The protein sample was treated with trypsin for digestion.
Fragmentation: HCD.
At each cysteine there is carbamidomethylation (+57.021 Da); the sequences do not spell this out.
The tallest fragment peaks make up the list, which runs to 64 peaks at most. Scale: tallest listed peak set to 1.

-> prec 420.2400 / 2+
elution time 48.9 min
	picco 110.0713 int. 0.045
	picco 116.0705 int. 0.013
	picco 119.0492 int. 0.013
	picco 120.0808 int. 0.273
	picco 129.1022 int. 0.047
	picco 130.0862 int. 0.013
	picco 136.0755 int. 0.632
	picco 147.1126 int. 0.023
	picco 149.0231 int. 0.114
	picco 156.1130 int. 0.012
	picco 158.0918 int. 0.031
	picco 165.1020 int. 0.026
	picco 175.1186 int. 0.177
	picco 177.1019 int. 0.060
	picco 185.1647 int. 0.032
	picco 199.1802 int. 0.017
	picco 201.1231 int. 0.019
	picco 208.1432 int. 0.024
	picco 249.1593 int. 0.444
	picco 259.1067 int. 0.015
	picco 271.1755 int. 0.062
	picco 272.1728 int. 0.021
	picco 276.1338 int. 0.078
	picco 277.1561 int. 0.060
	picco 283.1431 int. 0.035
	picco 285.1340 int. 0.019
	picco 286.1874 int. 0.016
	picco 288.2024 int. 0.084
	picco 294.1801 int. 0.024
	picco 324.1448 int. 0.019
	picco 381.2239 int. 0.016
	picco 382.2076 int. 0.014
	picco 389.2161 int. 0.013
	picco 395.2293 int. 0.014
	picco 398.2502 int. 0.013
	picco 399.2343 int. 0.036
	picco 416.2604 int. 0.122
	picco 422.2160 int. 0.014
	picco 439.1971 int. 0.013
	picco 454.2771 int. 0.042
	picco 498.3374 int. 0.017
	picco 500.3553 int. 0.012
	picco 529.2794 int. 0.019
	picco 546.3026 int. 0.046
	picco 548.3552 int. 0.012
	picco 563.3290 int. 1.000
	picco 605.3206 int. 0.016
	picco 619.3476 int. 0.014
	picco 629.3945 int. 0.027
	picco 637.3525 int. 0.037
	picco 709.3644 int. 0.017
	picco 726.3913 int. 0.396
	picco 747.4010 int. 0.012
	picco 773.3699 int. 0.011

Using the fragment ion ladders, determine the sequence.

The precursor is at m/z 420.2400, its charge is 2+, and its neutral mass is 838.465 Da.

y ions, from the C-terminus, starting at water plus a proton (19.018):
y1 175.1186: +156.1008 = R
y2 288.2024: +113.0838 = L/I
y3 416.2604: +128.0580 = Q
y4 563.3290: +147.0686 = F
y5 726.3913: +163.0623 = Y
Whole peptide (MH+) minus the last y ion: 113.08 = L/I

Match: LYFQLR, calculated mass 838.470 Da. The masses do not tell L from I, so that choice is not read from the ladders.

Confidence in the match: 0.99
Peak assignments: F immonium = 120.0808; Y immonium = 136.0755; y1-NH3+ = 158.0918; y1+ = 175.1186; a2+ = 249.1593; y2-NH3+ = 271.1755; FQ internal = 276.1338; b2+ = 277.1561; y2+ = 288.2024; FQL internal = 389.2161; y3-H2O+ = 398.2502; y3-NH3+ = 399.2343; y3+ = 416.2604; YFQ internal = 439.1971; y4-NH3+ = 546.3026; y4+ = 563.3290; y5-NH3+ = 709.3644; y5+ = 726.3913